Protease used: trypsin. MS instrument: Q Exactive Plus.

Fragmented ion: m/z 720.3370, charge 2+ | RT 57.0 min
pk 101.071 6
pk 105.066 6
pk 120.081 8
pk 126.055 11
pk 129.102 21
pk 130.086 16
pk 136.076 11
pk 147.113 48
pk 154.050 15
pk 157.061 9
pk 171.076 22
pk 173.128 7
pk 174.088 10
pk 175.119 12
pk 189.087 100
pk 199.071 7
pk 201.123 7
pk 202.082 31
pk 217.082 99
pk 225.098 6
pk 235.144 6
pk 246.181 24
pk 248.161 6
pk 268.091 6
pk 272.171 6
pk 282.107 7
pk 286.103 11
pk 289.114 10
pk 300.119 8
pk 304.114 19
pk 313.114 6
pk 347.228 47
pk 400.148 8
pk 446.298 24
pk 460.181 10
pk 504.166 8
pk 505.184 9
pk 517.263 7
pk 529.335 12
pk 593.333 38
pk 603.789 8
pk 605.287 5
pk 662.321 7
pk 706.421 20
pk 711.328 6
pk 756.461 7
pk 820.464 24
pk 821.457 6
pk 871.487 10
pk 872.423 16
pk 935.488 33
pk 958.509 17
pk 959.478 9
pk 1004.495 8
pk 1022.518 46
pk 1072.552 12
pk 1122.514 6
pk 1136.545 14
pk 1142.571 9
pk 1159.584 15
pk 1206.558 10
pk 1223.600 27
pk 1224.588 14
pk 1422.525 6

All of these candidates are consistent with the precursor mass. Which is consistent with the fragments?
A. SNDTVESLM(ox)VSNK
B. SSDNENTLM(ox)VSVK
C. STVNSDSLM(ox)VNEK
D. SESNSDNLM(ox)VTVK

Option D. Count the b and y ions that match: 3 for A, 2 for B, 2 for C and 13 for D.

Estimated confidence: 99%
Annotated peaks: 129.102: y1-H2O+, 130.086: y1-NH3+, 147.113: y1+, 173.128: int VT-CO, 174.088: int SN-CO, 189.087: a2+, 199.071: b2-H2O+, 201.123: int VT, 202.082: int SN, 217.082: b2+, 246.181: y2+, 286.103: b3-H2O+, 289.114: int SNS, 304.114: b3+, 347.228: y3+, 400.148: b4-H2O+, 446.298: y4+, 505.184: b5+, 529.335: y5-CH4SO+, 593.333: y5+, 603.789: y11-NH3++, 706.421: y6+, 711.328: precursor-H2O++, 756.461: y7-CH4SO+, 820.464: y7+, 871.487: y8-CH4SO+, 935.488: y8+, 1022.518: y9+, 1206.558: y11-NH3+, 1223.600: y11+